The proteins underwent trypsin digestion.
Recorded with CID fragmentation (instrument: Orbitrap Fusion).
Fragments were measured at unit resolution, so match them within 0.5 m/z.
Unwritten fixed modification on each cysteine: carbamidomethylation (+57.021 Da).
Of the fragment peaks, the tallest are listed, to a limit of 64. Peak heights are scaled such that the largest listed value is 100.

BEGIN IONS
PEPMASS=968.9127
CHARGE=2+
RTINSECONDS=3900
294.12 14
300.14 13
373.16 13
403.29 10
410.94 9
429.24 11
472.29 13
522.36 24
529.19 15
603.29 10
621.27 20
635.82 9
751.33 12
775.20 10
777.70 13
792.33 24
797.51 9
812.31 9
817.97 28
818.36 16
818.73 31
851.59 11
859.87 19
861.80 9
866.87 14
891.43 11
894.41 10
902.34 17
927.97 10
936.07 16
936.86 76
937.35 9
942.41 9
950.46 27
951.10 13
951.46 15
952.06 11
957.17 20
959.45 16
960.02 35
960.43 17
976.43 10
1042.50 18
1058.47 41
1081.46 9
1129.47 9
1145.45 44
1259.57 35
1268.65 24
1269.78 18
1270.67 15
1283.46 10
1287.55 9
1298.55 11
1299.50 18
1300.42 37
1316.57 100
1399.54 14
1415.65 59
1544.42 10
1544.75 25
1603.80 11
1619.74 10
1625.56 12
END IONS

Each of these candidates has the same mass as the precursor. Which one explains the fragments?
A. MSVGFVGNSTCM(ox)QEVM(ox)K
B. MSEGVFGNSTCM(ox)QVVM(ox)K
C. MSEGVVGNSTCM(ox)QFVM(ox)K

MSVGFVGNSTCM(ox)QEVM(ox)K, labeled A.

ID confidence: 0.99
Annotated peaks:
294.12,y2
300.14,b3-H2O
522.36,y4 or b5
603.29,b6-H2O
621.27,b6
792.33,b8
797.51,y6
859.87,y15++
960.02,p-H2O++
1058.47,y8
1145.45,y9
1259.57,y10
1287.55,b12
1298.55,y11-H2O
1299.50,y11-NH3
1316.57,y11
1415.65,y12
1544.75,b14
1619.74,y14